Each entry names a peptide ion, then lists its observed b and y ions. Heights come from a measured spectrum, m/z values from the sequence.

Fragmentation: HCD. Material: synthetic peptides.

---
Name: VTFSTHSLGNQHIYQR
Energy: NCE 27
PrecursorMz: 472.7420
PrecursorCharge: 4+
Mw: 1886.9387
peakList:
- [175.12, 3, "y1"]
- [201.12, 17, "b2"]
- [303.18, 2, "y2"]
- [358.70, 5, "y5++"]
- [451.57, 13, "y11+++"]
- [466.24, 16, "y3"]
- [479.75, 1, "y7++"]
- [485.25, 12, "y12+++"]
- [508.26, 11, "y8++"]
- [514.26, 26, "y13+++"]
- [563.28, 100, "y14+++"]
- [564.80, 8, "y9++"]
- [579.32, 14, "y4"]
- [596.96, 90, "y15+++"]
- [608.32, 19, "y10++"]
- [655.32, 1, "b12++"]
- [676.84, 14, "y11++"]
- [716.38, 7, "y5"]
- [727.37, 7, "y12++"]
- [770.88, 22, "y13++"]
- [844.42, 2, "y14++"]
- [1015.51, 1, "y8"]
- [1128.59, 1, "y9"]
- [1215.62, 1, "y10"]

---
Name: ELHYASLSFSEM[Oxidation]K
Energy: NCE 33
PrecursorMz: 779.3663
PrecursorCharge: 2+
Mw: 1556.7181
peakList:
- [147.11, 10, "y1"]
- [243.13, 1, "b2"]
- [294.15, 30, "y2"]
- [380.19, 100, "b3"]
- [423.19, 5, "y3"]
- [510.22, 15, "y4"]
- [543.26, 21, "b4"]
- [568.27, 2, "b10++"]
- [614.29, 15, "b5"]
- [657.29, 8, "y5"]
- [658.30, 40, "y11++"]
- [701.33, 7, "b6"]
- [714.85, 3, "y12++"]
- [744.32, 14, "y6"]
- [814.41, 4, "b7"]
- [857.41, 7, "y7"]
- [901.44, 6, "b8"]
- [944.44, 18, "y8"]
- [1015.48, 32, "y9"]
- [1048.51, 2, "b9"]
- [1135.54, 2, "b10"]
- [1178.54, 28, "y10"]
- [1264.58, 3, "b11"]
- [1315.60, 5, "y11"]

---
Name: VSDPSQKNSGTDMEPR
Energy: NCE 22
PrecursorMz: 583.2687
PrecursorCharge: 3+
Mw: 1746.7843
peakList:
- [187.11, 20, "b2"]
- [272.17, 13, "y2"]
- [302.13, 22, "b3"]
- [324.14, 1, "y5++"]
- [374.67, 5, "y6++"]
- [401.21, 6, "y3"]
- [428.71, 4, "b8++"]
- [446.70, 1, "y8++"]
- [472.23, 8, "b9++"]
- [500.74, 5, "b10++"]
- [532.25, 11, "y4"]
- [551.26, 8, "b11++"]
- [567.76, 5, "y10++"]
- [608.78, 12, "b12++"]
- [614.28, 3, "b6"]
- [647.28, 18, "y5"]
- [674.30, 3, "b13++"]
- [675.31, 6, "y12++"]
- [723.84, 100, "y13++"]
- [738.82, 6, "b14++"]
- [748.33, 9, "y6"]
- [781.35, 56, "y14++"]
- [805.35, 10, "y7"]
- [824.87, 41, "y15++"]
- [856.42, 1, "b8"]
- [892.38, 4, "y8"]
- [1000.47, 2, "b10"]

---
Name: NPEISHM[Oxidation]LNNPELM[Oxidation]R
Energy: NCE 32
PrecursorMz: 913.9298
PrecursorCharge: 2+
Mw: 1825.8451
peakList:
- [175.12, 23, "y1"]
- [212.10, 100, "b2"]
- [322.15, 9, "y2"]
- [341.15, 91, "b3"]
- [435.24, 11, "y3"]
- [454.23, 32, "b4"]
- [541.26, 14, "b5"]
- [643.80, 8, "y10++"]
- [661.33, 37, "y5"]
- [678.32, 16, "b6"]
- [687.32, 8, "y11++"]
- [743.86, 5, "y12++"]
- [775.38, 23, "y6"]
- [856.91, 10, "y14++"]
- [889.42, 24, "y7"]
- [1002.50, 26, "y8"]
- [1052.48, 6, "b9"]
- [1149.54, 18, "y9"]
- [1166.53, 10, "b10"]
- [1286.60, 13, "y10"]
- [1373.63, 21, "y11"]
- [1486.71, 7, "y12"]

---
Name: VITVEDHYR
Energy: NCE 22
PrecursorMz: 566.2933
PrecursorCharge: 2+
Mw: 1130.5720
peakList:
- [175.12, 4, "y1"]
- [213.16, 38, "b2"]
- [314.21, 13, "b3"]
- [338.18, 5, "y2"]
- [360.16, 1, "y5++"]
- [409.69, 5, "y6++"]
- [413.28, 3, "b4"]
- [460.22, 93, "y7++"]
- [475.24, 6, "y3"]
- [516.76, 21, "y8++"]
- [542.32, 1, "b5"]
- [590.27, 10, "y4"]
- [657.35, 2, "b6"]
- [719.31, 27, "y5"]
- [794.40, 3, "b7"]
- [818.38, 19, "y6"]
- [919.43, 100, "y7"]
- [957.47, 2, "b8"]
- [1032.51, 3, "y8"]

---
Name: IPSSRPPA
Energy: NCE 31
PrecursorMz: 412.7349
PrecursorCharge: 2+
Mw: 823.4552
peakList:
- [187.11, 4, "y2"]
- [211.14, 3, "b2"]
- [284.16, 11, "y3"]
- [356.19, 89, "y7++"]
- [527.29, 25, "y5"]
- [614.33, 100, "y6"]
- [711.38, 57, "y7"]

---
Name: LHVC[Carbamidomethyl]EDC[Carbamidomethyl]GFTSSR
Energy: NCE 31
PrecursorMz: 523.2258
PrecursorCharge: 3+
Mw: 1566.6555
peakList:
- [175.12, 24, "y1"]
- [251.15, 28, "b2"]
- [262.15, 6, "y2"]
- [320.15, 6, "b5++"]
- [349.18, 29, "y3"]
- [350.22, 17, "b3"]
- [377.66, 11, "b6++"]
- [407.68, 8, "y7++"]
- [450.23, 100, "y4"]
- [510.25, 12, "b4"]
- [597.30, 33, "y5"]
- [639.29, 21, "b5"]
- [654.32, 57, "y6"]
- [754.32, 25, "b6"]
- [971.37, 24, "b8"]

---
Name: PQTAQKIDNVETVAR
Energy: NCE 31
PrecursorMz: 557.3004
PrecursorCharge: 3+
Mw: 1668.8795
peakList:
- [175.12, 13, "y1"]
- [223.64, 1, "y4++"]
- [226.12, 75, "b2"]
- [246.16, 11, "y2"]
- [288.16, 1, "y5++"]
- [327.17, 16, "b3"]
- [327.68, 2, "b6++"]
- [337.70, 1, "y6++"]
- [345.22, 11, "y3"]
- [384.22, 8, "b7++"]
- [394.72, 1, "y7++"]
- [398.20, 9, "b4"]
- [441.74, 26, "b8++"]
- [446.27, 49, "y4"]
- [498.76, 7, "b9++"]
- [508.77, 1, "y9++"]
- [526.26, 18, "b5"]
- [548.29, 6, "b10++"]
- [572.82, 20, "y10++"]
- [575.31, 100, "y5"]
- [612.81, 2, "b11++"]
- [636.85, 9, "y11++"]
- [654.36, 12, "b6"]
- [663.34, 2, "b12++"]
- [672.37, 18, "y12++"]
- [674.38, 22, "y6"]
- [722.89, 82, "y13++"]
- [767.44, 2, "b7"]
- [786.92, 19, "y14++"]
- [788.43, 28, "y7"]
- [882.47, 5, "b8"]
- [903.45, 45, "y8"]
- [996.51, 2, "b9"]
- [1016.54, 23, "y9"]
- [1144.63, 7, "y10"]
- [1272.69, 1, "y11"]
- [1343.73, 1, "y12"]